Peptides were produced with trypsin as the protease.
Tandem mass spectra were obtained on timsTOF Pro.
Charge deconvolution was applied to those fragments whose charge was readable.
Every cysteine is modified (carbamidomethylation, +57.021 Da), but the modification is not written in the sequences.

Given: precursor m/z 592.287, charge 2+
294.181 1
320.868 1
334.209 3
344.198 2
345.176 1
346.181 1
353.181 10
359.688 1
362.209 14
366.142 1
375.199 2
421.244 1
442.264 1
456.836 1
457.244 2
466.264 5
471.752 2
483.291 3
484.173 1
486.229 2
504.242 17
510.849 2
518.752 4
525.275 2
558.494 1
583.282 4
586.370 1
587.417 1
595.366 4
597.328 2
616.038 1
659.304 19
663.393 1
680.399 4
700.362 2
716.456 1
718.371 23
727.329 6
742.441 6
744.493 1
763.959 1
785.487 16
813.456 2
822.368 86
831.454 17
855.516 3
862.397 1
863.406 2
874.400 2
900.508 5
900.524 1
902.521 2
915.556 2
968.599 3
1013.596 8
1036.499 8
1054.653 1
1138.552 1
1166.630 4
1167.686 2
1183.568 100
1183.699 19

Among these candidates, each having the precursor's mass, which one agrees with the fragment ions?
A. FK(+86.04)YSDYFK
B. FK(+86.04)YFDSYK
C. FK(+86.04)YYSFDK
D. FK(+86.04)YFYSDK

A, i.e. FK(+86.04)YSDYFK. Matched b and y ions by option: 9 for A, 7 for B, 6 for C and 6 for D.

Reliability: good, 90%
Assigned peaks: 294.181 y(2) +FK, 457.244 y(3) +Y, 659.304 y(5) +SD, 822.368 y(6) +Y, 1036.499 y(7) +K(+86.04), 518.752 y(7)(2+), 362.209 b(2) +FK(+86.04), 525.275 b(3) +Y, 727.329 b(5) +SD, 344.198 b(2)-H2O, 345.176 b(2)-NH3, 334.209 a(2), 583.282 parent-H2O(2+), 1183.568 parent